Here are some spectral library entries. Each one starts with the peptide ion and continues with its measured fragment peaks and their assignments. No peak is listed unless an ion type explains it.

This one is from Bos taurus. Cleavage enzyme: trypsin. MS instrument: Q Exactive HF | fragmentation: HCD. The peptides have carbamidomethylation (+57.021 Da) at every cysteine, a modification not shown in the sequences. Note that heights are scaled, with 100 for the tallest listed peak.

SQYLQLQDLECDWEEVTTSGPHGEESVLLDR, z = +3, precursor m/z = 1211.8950
216.098=100% = b2
379.161=84% = b3
1597.784=43% = y15
175.119=37% = y1
1507.697=34% = y26²⁺
1308.656=33% = y12
1442.649=29% = y25-NH3²⁺
1387.127=28% = y24²⁺
1395.687=28% = y13
1017.522=28% = y9
492.244=28% = b4
1451.157=25% = y25²⁺
1208.543=24% = y21²⁺
1496.733=22% = y14
1273.074=22% = y22²⁺
405.213=22% = int. QYL
1251.632=21% = y11
1329.620=21% = y23²⁺
242.150=19% = int. LQ
1563.215=18% = y27-NH3²⁺
733.388=17% = b6
1071.013=16% = y19²⁺
799.393=16% = y15²⁺
620.303=16% = b5
1696.856=15% = y16
516.318=14% = y4
702.413=12% = y6
249.160=12% = int. YL-CO
277.155=12% = int. YL
831.453=12% = y7
1825.912=11% = y17
603.277=10% = b5-NH3
913.452=9% = y17²⁺
698.341=9% = y13²⁺
403.230=9% = y3
1128.526=9% = y20²⁺
Est. probability: 99%